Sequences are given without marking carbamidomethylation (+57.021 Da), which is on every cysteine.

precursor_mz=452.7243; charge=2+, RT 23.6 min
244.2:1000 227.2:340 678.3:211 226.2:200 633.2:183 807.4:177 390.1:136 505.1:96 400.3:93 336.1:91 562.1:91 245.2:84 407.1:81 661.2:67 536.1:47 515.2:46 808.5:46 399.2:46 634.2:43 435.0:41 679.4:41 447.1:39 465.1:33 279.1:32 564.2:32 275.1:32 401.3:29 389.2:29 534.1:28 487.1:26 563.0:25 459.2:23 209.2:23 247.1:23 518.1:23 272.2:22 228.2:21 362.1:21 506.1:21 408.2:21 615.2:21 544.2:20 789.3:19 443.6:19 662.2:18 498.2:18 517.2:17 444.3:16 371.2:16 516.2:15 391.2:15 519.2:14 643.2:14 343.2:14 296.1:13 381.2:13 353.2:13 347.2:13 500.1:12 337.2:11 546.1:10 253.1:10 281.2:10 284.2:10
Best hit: PEYDGVPK
Probability: 99%
Calculated mass: 903.4338 Da; Mass error: +0.3 ppm; Backbone bonds with an ion: 6 of 7; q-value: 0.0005; Taxon: Bacillus subtilis; Order taken from the database: P7-K8
Peak labels:
  209.2 b2-H2O
  227.2 b2
  244.2 y2
  362.1 a3
  390.1 b3
  391.2 b3 iso1
  400.3 y4
  401.3 y4 iso1
  487.1 b4-H2O
  505.1 b4
  506.1 b4 iso1
  515.2 y5
  516.2 y5 iso1
  544.2 b5-H2O
  562.1 b5
  563.0 b5 iso1
  678.3 y6
  679.4 y6 iso1
  807.4 y7
  808.5 y7 iso1

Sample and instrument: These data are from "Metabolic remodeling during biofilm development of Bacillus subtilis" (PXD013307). Sample origin: Bacillus subtilis subsp. subtilis NCIB 3610 = ATCC 6051 = DSM 10. Peptides were generated by digestion with trypsin. Precursor fragmentation: HCD. The fragment scans are low resolution (about ±0.5 m/z).